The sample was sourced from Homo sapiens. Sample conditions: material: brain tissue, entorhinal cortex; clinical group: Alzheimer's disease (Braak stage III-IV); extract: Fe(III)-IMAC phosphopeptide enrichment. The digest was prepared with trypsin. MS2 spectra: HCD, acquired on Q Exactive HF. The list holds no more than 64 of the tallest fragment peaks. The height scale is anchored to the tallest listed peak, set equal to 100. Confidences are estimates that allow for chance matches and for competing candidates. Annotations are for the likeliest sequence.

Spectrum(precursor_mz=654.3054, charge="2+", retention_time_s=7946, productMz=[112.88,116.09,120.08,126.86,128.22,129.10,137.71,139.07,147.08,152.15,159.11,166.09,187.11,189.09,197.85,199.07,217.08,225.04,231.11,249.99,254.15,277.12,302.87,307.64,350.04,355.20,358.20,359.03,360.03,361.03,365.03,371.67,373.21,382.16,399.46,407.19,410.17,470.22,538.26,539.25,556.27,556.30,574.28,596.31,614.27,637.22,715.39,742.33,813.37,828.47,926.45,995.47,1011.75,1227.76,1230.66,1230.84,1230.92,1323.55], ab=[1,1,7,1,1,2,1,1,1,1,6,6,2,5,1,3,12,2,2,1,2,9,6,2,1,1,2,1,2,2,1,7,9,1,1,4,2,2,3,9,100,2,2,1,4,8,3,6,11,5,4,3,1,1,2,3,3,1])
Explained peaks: {"y1": 166.09, "y3": 382.16, "b5": 614.27, "b5++": 307.64, "b6": 742.33, "b6++": 371.67, "b7": 813.37, "b7++": 407.19, "b8": 926.45, "y2-H2O": 277.12, "b7-H3PO4": 715.39, "b7-H3PO4++": 358.20, "b8-H3PO4": 828.47, "b9-H2O": 995.47, "F immonium": 120.08}
Interpretation: HIS(+79.97)PVQALSEF, 99%
Modifications: phosphorylation on S3; Intensity explained: 25%; From protein: Catenin alpha-2 (CTNNA2, P26232); Position in protein: 937-947; Cleavage: one end was not made by the enzyme; Residues whose order the peaks leave open: H1-V5, S9-E10